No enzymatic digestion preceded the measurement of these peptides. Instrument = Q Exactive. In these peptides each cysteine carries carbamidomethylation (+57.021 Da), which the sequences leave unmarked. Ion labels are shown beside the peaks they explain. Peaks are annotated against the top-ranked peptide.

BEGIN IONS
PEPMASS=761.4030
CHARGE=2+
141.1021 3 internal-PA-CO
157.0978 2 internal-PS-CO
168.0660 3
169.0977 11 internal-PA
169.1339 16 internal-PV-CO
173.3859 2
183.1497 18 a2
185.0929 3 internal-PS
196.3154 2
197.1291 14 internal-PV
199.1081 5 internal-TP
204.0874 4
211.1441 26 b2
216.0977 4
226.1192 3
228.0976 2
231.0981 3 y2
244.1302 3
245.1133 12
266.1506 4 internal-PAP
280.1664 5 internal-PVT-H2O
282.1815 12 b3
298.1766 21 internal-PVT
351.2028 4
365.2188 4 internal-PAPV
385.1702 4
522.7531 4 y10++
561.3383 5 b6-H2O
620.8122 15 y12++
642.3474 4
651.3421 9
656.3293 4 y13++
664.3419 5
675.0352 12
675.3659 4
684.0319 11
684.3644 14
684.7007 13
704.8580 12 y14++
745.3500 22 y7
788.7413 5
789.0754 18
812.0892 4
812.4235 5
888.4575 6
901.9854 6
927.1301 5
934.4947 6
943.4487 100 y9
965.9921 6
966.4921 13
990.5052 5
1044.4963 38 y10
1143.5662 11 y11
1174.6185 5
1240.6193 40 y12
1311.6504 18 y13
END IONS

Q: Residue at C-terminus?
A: That is aspartate (D).

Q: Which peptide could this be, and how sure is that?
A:
1. LPAPVTPTPSSSRPD: 99%